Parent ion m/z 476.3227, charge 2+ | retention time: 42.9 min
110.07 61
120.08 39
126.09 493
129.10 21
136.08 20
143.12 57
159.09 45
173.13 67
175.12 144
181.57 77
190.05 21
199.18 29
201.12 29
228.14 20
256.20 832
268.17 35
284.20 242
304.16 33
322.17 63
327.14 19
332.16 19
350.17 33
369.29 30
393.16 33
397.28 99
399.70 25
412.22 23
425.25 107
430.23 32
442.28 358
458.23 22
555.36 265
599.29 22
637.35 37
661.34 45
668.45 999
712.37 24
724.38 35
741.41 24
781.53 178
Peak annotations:
y1	175.12
y3	442.28
y4	555.36
y5	668.45
y6	781.53
b2	284.20
b3	397.28
y3-NH3	425.25
a1	143.12
a2	256.20
a3	369.29
int. PK(+42.01)	268.17
K(ac)-NH3 immonium	126.09
First choice: K(+42.01)IIIPK(+42.01)R (strong)
Modified residues: acetylation on K1 and acetylation on K6
Formula: C45H82N12O10
Mass error: +3.3 ppm
Backbone bonds with an ion: 5 of 6
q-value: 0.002
Species: Saccharomyces cerevisiae

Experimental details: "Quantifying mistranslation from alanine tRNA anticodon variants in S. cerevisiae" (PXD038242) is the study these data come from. Species of origin: Saccharomyces cerevisiae. Sample conditions: material: cells; medium: medium lacking leucine and uracil. Proteins were cut into peptides with trypsin. Data were collected with HCD fragmentation on Orbitrap Eclipse.